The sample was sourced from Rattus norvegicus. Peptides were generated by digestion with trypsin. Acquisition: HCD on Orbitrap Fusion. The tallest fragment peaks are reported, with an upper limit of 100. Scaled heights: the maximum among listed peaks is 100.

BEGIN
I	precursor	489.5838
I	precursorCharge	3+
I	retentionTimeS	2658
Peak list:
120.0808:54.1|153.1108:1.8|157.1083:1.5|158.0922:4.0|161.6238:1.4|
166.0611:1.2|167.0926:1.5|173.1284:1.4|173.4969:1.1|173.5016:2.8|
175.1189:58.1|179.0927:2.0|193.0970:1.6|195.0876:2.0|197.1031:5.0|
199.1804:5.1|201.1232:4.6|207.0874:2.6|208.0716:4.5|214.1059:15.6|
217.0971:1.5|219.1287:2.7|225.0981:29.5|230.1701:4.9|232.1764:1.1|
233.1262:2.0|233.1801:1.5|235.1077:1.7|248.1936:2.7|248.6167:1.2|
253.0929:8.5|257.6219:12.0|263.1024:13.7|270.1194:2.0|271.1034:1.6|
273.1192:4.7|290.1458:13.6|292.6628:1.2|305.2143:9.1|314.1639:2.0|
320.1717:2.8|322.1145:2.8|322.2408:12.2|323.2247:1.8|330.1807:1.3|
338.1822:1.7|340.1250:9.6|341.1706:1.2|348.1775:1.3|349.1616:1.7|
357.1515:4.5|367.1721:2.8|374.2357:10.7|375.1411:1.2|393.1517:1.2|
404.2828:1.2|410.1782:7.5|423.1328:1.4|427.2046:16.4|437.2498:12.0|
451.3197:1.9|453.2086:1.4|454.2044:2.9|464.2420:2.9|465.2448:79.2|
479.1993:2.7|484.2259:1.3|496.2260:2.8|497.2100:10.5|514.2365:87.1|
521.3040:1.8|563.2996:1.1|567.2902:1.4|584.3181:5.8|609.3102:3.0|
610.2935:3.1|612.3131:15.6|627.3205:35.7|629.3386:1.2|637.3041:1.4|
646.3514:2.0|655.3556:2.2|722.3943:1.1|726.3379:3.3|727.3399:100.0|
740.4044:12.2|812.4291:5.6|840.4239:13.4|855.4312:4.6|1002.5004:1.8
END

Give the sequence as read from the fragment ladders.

The uncharged mass of the precursor at m/z 489.5838 (3+) is 1465.730 Da.

y ions: C-terminus first, starting mass water plus a proton (19.018):
y1 175.1189: +156.1011 = R
y2 290.1458: +115.0269 = D
y3 427.2046: +137.0588 = H
y4 514.2365: +87.0319 = S
y5 627.3205: +113.0840 = L/I
y6 740.4044: +113.0839 = L/I
y7 855.4312: +115.0268 = D
y8 1002.5004: +147.0692 = F
From the final y ion to the full peptide (MH+): 464.24 = C(+57.02) with the terminal +304.21

From a start of one proton (1.007), the b ions read from the N-terminal end:
b1 465.2448: +464.2375 = C(+57.02) with the terminal +304.21
b2 612.3131: +147.0683 = F
b3 727.3399: +115.0268 = D
b4 840.4239: +113.0840 = L/I

Assigned peptide [TMTpro]-C[Carbamidomethyl]FDLISHDR, theoretical mass 1465.731 Da. Note that the steps do not separate L from I.

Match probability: 99%
What each peak is: 175.12: y1, 290.15: y2, 427.20: y3, 214.11: y3++, 514.24: y4, 257.62: y4++, 627.32: y5, 314.16: y5++, 740.40: y6, 855.43: y7, 1002.50: y8, 465.24: b1, 612.31: b2, 727.34: b3, 840.42: b4, 157.11: y1-H2O, 158.09: y1-NH3, 273.12: y2-NH3, 410.18: y3-NH3, 496.23: y4-H2O, 497.21: y4-NH3, 248.62: y4-H2O++, 609.31: y5-H2O, 610.29: y5-NH3, 722.39: y6-H2O, 437.25: a1, 584.32: a2, 812.43: a4, 173.13: int(IS-CO), 197.10: int(SH-CO), 201.12: int(IS), 207.09: int(SH-H2O), 225.10: int(SH), 235.11: int(FD-CO), 253.09: int(HD), 263.10: int(FD), 320.17: int(ISH-H2O), 322.11: int(SHD-H2O), 338.18: int(ISH), 340.13: int(SHD), 453.21: int(ISHD), 120.08: imm F, 305.21: cleaved tag